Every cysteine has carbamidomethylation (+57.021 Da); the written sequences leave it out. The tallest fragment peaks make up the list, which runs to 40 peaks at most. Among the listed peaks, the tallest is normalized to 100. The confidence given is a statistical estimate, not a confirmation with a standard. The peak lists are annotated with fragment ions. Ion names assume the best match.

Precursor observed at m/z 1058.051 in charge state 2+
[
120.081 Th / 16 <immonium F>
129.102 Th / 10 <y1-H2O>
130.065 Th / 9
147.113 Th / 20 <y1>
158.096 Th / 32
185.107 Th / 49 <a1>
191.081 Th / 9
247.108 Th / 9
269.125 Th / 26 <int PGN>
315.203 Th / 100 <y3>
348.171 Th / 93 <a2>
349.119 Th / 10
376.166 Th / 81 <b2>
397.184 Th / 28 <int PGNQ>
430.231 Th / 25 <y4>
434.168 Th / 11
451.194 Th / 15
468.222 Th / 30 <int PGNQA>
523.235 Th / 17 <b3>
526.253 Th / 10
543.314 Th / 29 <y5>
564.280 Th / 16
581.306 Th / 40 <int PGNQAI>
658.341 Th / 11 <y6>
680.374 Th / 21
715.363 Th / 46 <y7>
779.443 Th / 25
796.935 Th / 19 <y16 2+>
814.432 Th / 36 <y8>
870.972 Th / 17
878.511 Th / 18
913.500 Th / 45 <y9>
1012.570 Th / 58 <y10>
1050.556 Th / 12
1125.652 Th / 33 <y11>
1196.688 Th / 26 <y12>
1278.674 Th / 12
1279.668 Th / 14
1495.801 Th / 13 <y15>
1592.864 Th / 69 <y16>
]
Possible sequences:
  (+26.02)-WYFPGNQAIVVVGDIDPAK [0.85]
Modifications: an acetaldehyde adduct on the N-terminus
Matched intensity: 79%
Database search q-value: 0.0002
Measured neutral mass: 2114.087 Da
Order not fixed by the main ion series: W1-Y2, G5-Q7, P17-A18

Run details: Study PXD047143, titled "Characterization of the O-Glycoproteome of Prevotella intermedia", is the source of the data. The sample analysed here came from Prevotella intermedia ATCC 25611 = DSM 20706. Recorded for this sample: strain: ATCC 25611. Proteins were digested with trypsin. Acquisition was done on Orbitrap Fusion Lumos.